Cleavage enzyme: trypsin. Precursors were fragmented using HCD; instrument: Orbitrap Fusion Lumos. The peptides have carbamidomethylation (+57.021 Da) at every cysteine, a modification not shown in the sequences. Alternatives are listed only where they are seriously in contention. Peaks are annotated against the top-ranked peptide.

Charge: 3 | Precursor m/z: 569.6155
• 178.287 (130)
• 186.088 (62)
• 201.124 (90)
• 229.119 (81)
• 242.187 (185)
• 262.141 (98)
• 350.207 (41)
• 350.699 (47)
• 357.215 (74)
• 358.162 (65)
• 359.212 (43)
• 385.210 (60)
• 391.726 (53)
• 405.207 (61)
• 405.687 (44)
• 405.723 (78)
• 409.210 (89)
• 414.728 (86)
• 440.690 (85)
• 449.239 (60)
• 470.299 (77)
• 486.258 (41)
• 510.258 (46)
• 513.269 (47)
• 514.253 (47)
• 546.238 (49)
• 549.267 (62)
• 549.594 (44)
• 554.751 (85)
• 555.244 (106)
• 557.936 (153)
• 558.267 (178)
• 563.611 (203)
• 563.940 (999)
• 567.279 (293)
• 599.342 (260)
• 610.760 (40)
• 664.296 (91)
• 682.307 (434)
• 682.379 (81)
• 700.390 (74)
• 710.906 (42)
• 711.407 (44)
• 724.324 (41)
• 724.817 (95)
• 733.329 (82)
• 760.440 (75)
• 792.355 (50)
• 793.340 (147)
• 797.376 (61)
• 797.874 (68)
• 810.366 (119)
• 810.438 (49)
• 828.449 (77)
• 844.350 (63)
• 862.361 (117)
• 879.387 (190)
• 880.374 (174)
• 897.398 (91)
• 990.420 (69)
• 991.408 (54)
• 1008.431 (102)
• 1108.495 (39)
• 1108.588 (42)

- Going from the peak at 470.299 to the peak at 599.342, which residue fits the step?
  The interval measures 129.043 and matches glutamate (E), residue mass 129.043.

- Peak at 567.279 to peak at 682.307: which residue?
  For a gap of 115.028, the match is aspartate (D), with residue mass 115.027.

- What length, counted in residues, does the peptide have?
  Number of residues: 15.

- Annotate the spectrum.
  y2 +DK: 262.141
y3 +F: 409.210
y4 +T: 510.258
y5 +G: 567.279
y6 +D: 682.307
y7 +Q: 810.366
y7^2: 405.687
y8 +S(-h2o): 879.387
y10 +TQ: 1108.495
y10^2: 554.751
y13^2 +DLE: 733.329
y14^2 +K: 797.376
b2 +LK: 242.187
b3 +D: 357.215
b4 +L: 470.299
b5 +E: 599.342
b6 +T: 700.390
b6^2: 350.699
b7 +Q: 828.449
b7^2: 414.728
b8^2 +S(-h2o): 449.239
b9^2 +Q: 513.269
y5-18: 549.267
y6-18: 664.296
y7-18: 792.355
y7-17: 793.340
y8-17: 862.361
y9-17: 990.420
y10-17^2: 546.238
y11-17^2: 610.760
y13-18^2: 724.324
y13-17^2: 724.817
b6-18: 682.379
b7-18: 810.438
b7-18^2: 405.723
precursor-18^3: 563.611
precursor-17^3: 563.940
internal-DL-28: 201.124
internal-DL: 229.119
internal-DLE: 358.162
internal-KDLE: 486.258
y14^2+i: 797.874

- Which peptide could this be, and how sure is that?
  LKDLETQS(-h2o)QDGTFDK (prob. 0.90)

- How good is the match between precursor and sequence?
  The calculated m/z comes out at 569.6126, for an error of +5.1 ppm.

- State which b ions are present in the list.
  b2, b3, b4, b5, b6, b7, b8 and b9.

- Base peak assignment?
  m/z 563.940 corresponds to precursor-17^3, i.e. the whole peptide after loss of ammonia.

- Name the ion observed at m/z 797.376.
  Identity of m/z 797.376: y14^2 - the last 14 residues (KDLETQSQDGTFDK), charge 2+.